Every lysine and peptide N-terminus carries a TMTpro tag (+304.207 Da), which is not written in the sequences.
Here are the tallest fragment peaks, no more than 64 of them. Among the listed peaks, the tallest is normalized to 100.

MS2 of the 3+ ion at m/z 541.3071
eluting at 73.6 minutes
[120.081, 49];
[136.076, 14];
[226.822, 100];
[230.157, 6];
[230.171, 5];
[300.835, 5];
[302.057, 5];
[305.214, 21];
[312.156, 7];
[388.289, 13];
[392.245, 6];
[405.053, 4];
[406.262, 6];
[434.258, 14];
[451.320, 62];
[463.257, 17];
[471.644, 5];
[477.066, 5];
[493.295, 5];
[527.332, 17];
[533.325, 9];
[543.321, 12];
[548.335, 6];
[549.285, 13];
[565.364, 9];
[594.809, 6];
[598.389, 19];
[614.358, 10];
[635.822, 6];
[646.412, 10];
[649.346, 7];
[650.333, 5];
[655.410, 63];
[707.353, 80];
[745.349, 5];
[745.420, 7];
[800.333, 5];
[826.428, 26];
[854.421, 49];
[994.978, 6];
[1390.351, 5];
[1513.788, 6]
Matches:
1) EDTGFIGFK (99%)
Modified residues: only the fixed ones
Molecular formula: C63[13C]14H118N12[15N]4O21
Theoretical neutral mass: 1620.9009 Da
Explained intensity: 56%
Peak assignments: 707.353 [b4] | 655.410 [y3] | 451.320 [y1] | 120.081 [immonium F] | 854.421 [b5] | 826.428 [a5] | 305.214 [whole tag] | 598.389 [y2] | 434.258 [b1] | 549.285 [b2] | 406.262 [a1] | 650.333 [b3]

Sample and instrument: The proteins underwent trypsin digestion. Mass spectrometer used: Orbitrap Fusion Lumos.